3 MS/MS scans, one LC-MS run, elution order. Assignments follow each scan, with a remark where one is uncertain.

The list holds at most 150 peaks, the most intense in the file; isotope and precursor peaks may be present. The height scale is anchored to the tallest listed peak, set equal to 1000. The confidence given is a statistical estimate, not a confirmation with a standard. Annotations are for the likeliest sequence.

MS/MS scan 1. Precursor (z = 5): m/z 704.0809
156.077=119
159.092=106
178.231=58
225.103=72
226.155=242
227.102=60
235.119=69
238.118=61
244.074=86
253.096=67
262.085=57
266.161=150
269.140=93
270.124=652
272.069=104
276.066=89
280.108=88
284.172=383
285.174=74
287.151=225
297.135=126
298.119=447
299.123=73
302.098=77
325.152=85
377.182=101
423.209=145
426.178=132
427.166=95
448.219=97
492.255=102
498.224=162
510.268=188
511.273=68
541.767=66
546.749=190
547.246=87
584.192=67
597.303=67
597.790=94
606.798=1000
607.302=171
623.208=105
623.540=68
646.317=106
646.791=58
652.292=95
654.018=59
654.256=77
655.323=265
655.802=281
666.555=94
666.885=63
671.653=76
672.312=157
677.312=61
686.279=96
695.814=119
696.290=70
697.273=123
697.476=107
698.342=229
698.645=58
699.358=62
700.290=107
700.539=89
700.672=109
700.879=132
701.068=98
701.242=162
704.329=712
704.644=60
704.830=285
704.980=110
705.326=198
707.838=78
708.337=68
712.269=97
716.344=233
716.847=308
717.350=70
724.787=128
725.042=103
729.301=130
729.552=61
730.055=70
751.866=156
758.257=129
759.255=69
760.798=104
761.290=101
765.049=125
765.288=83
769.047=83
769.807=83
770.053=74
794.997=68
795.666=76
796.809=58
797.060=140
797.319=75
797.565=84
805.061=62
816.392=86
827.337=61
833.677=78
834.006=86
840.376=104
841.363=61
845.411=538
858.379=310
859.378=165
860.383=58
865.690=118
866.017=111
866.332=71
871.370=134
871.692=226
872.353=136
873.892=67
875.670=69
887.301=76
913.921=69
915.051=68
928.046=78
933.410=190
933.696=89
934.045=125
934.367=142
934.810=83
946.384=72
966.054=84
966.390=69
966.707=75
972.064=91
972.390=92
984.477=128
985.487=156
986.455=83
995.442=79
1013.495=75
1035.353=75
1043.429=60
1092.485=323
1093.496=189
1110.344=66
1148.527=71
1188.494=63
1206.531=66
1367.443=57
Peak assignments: 284.17 y(2) +HK | 510.27 y(4) +PE | 597.30 y(5) +S | 698.34 y(6) +T | 858.38 y(7) +C[+57.0215] | 995.44 y(8) +H | 498.22 y(8)++ | 1092.49 y(9) +P | 546.75 y(9)++ | 1206.53 y(10) +N | 716.34 y(12)++ +PK | 751.87 y(13)++ +A | 816.39 y(14)++ +E | 873.89 y(15)++ +D | 795.00 y(20)+++ | 871.37 y(22)+++ +ND | 266.16 y(2)-H2O | 492.26 y(4)-H2O | 840.38 y(7)-H2O | 841.36 y(7)-NH3 | 707.84 y(12)-NH3++ | 297.14 b(2)-H2O | 298.12 b(2)-NH3 | 426.18 b(3)-H2O | 427.17 b(3)-NH3 | 701.24 b(5)-H2O | 758.26 b(6)-H2O | 887.30 b(7)-H2O | 934.81 b(15)-NH3++ | 287.15 a(2) | 700.67 parent-NH3^5 | 302.10 int DGE | 159.09 imm(W) | 285.17 y(2) M+1 | 299.12 b(2)-NH3 M+1 | 511.27 y(4) M+1 | 547.25 y(9)++ M+1 | 708.34 y(12)-NH3++ M+1 | 716.85 y(12)++ M+1 | 717.35 y(12)++ M+2 | 759.26 b(6)-H2O M+1 | 859.38 y(7) M+1 | 860.38 y(7) M+2 | 1093.50 y(9) M+1
Top candidate: QWEC[+57.0215]DGENDC[+57.0215]HDHSDEAPKNPHC[+57.0215]TSPEHK
Confidence in the match: fairly high, 90%
Elemental formula: C141H202N46O55S3
Calculated mass: 3515.3586 Da
Mass error: +2.7 ppm
Backbone bonds with an ion: 14 of 28
Organism: Mus musculus
Measured neutral mass: 3515.368 Da

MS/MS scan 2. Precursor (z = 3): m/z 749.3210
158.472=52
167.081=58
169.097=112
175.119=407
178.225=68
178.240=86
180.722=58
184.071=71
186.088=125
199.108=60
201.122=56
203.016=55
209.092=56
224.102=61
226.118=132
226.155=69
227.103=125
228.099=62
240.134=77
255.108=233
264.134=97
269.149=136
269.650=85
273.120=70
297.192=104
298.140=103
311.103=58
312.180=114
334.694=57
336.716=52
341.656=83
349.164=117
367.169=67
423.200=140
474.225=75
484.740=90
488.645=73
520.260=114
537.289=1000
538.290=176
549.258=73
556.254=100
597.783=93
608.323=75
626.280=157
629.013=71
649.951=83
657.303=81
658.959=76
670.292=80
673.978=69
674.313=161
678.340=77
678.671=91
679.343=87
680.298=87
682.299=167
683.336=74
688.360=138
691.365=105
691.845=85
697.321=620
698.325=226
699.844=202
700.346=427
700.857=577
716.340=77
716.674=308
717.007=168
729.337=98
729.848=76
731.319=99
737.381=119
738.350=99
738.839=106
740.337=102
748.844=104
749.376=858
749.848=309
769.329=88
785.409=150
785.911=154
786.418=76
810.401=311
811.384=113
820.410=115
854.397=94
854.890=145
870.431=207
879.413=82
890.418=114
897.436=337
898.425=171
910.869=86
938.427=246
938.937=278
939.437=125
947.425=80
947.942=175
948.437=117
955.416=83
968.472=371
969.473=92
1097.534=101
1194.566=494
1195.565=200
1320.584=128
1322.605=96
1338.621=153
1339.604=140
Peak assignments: 175.12 y(1) +R | 312.18 y(2) +H | 537.29 y(4) +PQ | 269.15 y(4)++ | 697.32 y(5) +C[+57.0215] | 349.16 y(5)++ | 810.40 y(6) +L | 897.44 y(7) +S | 968.47 y(8) +A | 484.74 y(8)++ | 549.26 y(9)++ +E | 1194.57 y(10) +P | 597.78 y(10)++ | 1338.62 y(12) +GS | 738.35 y(13)++ +H | 186.09 b(3) +AGG | 273.12 b(4) +S | 520.26 y(4)-NH3 | 680.30 y(5)-NH3 | 879.41 y(7)-H2O | 729.34 y(13)-H2O++ | 854.40 y(15)-H3PO4++ | 938.43 y(17)-H3PO4++ | 255.11 b(4)-H2O | 423.20 b(6)-H2O | 626.28 b(14)-H3PO4++ | 169.10 int PA | 199.11 int PE-CO | 201.12 int SL | 209.09 int PE-H2O | 226.12 int PQ | 227.10 int PE | 298.14 int PEA | 269.65 y(4)++ M+1 | 538.29 y(4) M+1 | 698.33 y(5) M+1 | 938.94 y(17)-H3PO4++ M+1 | 939.44 y(17)-H3PO4++ M+2 | 969.47 y(8) M+1 | 1195.57 y(10) M+1
Top candidate: AGGSPAS[+79.9663]YHGSPEASLC[+57.0215]PQHR
Confidence in the match: medium, 80%
Also possible: AGGSPASYHGS[+79.9663]PEASLC[+57.0215]PQHR (very low, 10%); AGGS[+79.9663]PASYHGSPEASLC[+57.0215]PQHR (very low, 5%)
Organism: Mus musculus
Measured neutral mass: 2244.941 Da

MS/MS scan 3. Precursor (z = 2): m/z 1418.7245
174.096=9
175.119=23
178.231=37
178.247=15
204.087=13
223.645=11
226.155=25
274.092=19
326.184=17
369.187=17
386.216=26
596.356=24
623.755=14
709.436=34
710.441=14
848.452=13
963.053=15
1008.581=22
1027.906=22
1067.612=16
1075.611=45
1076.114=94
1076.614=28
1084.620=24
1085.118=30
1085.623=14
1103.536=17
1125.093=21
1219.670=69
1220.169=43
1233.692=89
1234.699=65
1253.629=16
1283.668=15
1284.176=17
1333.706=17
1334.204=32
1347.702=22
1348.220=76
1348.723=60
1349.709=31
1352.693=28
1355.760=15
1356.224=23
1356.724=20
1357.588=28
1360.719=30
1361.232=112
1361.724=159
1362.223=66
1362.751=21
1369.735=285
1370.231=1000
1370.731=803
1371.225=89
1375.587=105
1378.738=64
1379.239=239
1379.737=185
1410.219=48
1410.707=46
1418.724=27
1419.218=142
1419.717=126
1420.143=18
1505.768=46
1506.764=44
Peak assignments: 175.12 y(1) +R | 386.22 y(3) +PN | 596.36 y(5) +PL | 709.44 y(6) +L | 1008.58 y(9) +GLE | 1233.69 y(11) +PQ | 369.19 y(3)-NH3 | 963.05 y(18)-H3PO4++ | 1075.61 y(20)-H3PO4++ | 1283.67 y(24)-H3PO4++ | 1505.77 b(15)-H3PO4 | 1369.74 parent-H3PO4++ | 1410.22 parent-NH3++ | 1418.72 parent++ | 710.44 y(6) M+1 | 1076.11 y(20)-H3PO4++ M+1 | 1076.61 y(20)-H3PO4++ M+2 | 1234.70 y(11) M+1 | 1284.18 y(24)-H3PO4++ M+1 | 1506.76 b(15)-H3PO4 M+1
Top candidate: TAEGTEPKPQGAIRS[+79.9663]PQGLELPLPNR
Confidence in the match: medium, 80%
Also possible: T[+79.9663]AEGTEPKPQGAIRSPQGLELPLPNR (very low, 5%)
Organism: Mus musculus
Measured neutral mass: 2835.434 Da

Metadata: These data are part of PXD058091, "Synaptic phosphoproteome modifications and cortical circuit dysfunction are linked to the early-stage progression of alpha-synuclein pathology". Sample from Mus musculus. The sample: strain: C57; material: sensorimotor cortex homogenate; treatment: monomeric alpha-synuclein (control); time: 3 months post-injection; extract: phosphopeptide enrichment (PolyMAC). Digestion of the proteins employed trypsin. Fragment spectra were generated by HCD and measured on Orbitrap Fusion Lumos.